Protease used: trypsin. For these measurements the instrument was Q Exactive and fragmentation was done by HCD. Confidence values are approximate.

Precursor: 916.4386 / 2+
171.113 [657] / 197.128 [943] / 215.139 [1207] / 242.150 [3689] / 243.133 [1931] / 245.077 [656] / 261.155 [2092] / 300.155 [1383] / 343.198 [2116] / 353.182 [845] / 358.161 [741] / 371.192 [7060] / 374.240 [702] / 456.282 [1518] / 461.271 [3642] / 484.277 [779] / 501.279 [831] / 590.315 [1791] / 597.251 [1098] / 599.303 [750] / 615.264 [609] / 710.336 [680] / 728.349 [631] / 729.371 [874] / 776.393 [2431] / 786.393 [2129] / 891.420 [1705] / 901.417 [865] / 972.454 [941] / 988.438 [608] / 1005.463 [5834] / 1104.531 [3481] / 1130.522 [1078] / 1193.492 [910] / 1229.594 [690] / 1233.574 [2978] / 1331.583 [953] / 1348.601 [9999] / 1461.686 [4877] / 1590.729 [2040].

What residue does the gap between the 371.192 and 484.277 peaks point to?
The observed gap, 113.085, agrees with the residue mass of leucine or isoleucine (L/I), 113.084.

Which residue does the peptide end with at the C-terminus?
Lysine, i.e. K.

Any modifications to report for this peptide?
No, none to report.

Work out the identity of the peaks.
GI internal 171.113, IE-CO internal 215.139, b3 242.150, IE internal 243.133, DE internal 245.077, y2 261.155, GIE internal 300.155, a4 343.198, b4-H2O 353.182, EID internal 358.161, b4 371.192, y3 374.240, a5 456.282, y4 461.271, b5 484.277, y5 590.315, b6 599.303, b7-H2O 710.336, b7 728.349, y6 776.393, y7 891.420, y8-NH3 988.438, y8 1005.463, y9 1104.531, y10 1233.574, y11-NH3 1331.583, y11 1348.601, y12 1461.686, y13 1590.729

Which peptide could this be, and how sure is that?
AGIEIDEVNDWESLNK
How sure: secure, 99%
Other contenders: none